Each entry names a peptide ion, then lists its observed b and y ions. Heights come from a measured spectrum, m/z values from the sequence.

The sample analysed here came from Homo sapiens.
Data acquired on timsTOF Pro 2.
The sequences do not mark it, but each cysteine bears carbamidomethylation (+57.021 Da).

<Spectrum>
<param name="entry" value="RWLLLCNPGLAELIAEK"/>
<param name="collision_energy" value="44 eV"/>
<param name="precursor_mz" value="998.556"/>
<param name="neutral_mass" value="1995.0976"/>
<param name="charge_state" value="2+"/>
<mz_values>276.155 347.193 456.272 460.277 573.361 682.440 702.403 773.440 886.524 943.546 956.513 1040.599 1223.672 1314.672 1536.836</mz_values>
<intensity_values>132 1000 483 571 494 539 253 439 220 505 341 286 363 561 374</intensity_values>
<ion>"y2+" "y3+" "b3+" "y4+" "y5+" "b5+" "y6+" "y7+" "y8+" "y9+" "b7+" "y10+" "b10+" "y12+" "b13+"</ion>
</Spectrum>

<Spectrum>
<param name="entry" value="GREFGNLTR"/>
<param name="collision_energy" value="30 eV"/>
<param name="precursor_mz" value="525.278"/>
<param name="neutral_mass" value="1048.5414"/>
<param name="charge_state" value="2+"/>
<mz_values>214.130 276.167 343.172 490.241 503.294 547.262 560.315 661.305 707.383 774.389 836.426 875.437</mz_values>
<intensity_values>836 357 186 386 386 386 428 1000 628 79 357 293</intensity_values>
<ion>"b2+" "y2+" "b3+" "b4+" "y4+" "b5+" "y5+" "b6+" "y6+" "b7+" "y7+" "b8+"</ion>
</Spectrum>

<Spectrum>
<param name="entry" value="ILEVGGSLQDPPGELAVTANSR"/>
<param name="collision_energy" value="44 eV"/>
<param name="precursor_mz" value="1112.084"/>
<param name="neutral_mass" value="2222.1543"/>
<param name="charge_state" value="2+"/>
<mz_values>356.218 376.194 447.231 455.286 512.308 548.279 569.329 647.347 656.361 718.384 769.445 831.468 897.504 1012.531 1109.584 1114.585 1211.638 1326.665 1454.723 1567.807 1576.822 1675.890</mz_values>
<intensity_values>786 1000 143 628 957 814 143 600 243 200 314 771 471 986 300 157 343 628 143 643 186 729</intensity_values>
<ion>"b3+" "y3+" "y4+" "b4+" "b5+" "y5+" "b6+" "y6+" "b7+" "y7+" "b8+" "y8+" "b9+" "b10+" "b11+" "y11+" "y12+" "y13+" "y14+" "y15+" "b16+" "b17+"</ion>
</Spectrum>

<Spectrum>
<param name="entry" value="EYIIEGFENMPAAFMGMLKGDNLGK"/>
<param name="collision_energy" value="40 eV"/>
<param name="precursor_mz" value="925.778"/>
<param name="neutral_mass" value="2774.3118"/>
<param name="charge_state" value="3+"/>
<mz_values>293.113 406.197 431.261 488.268 519.281 603.310 731.405 775.397 840.917 852.414 962.460 975.529 1035.994 1064.505 1129.026 1185.568 1226.540 1549.786</mz_values>
<intensity_values>895 193 175 737 825 667 982 737 649 526 702 193 228 930 1000 438 649 386</intensity_values>
<ion>"b2+" "b3+" "y4+" "y9++" "b4+" "y6+" "y7+" "y15++" "y16++" "b7+" "y18++" "y9+" "y19++" "y20++" "y21++" "y22++" "b10+" "y15+"</ion>
</Spectrum>

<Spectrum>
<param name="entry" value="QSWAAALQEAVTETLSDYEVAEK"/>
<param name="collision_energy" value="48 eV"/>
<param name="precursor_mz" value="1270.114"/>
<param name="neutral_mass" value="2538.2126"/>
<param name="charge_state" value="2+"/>
<mz_values>544.251 615.289 856.431 940.426 1056.511 1154.558 1283.600 1384.648 1683.796</mz_values>
<intensity_values>238 333 786 548 262 333 952 1000 690</intensity_values>
<ion>"b5+" "b6+" "b8+" "y8+" "b10+" "y10+" "y11+" "y12+" "y15+"</ion>
</Spectrum>